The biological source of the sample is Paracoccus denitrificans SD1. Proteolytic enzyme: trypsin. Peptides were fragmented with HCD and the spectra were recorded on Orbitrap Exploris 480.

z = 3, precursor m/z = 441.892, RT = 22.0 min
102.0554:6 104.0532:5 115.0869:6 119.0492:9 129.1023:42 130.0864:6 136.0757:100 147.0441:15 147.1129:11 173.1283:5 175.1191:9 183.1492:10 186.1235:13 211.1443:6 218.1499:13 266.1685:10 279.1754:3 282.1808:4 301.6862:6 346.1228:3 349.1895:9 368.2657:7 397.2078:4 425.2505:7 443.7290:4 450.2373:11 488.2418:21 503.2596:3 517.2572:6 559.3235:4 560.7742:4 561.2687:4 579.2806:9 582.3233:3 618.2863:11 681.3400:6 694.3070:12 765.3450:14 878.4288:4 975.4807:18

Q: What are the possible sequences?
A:
- YGKPLADETMAK, probability 99%

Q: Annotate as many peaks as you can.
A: Y immonium (136.0757) | y1-H2O (129.1023) | b9++ (488.2418) | b9 (975.4807) | y7 (765.3450) | int(GK) (186.1235) | y2 (218.1499) | y6 (694.3070) | y4 (450.2373) | y1 (147.1129) | int(PL-CO) (183.1492) | y5 (579.2806) | b3 (349.1895) | E immonium (102.0554) | y1-NH3 (130.0864) | int(PL) (211.1443) | M immonium (104.0532) | y5-H2O (561.2687) | y8 (878.4288) | int(PLA) (282.1808) | b5 (559.3235) | int(PLAD) (397.2078) | int(DET) (346.1228)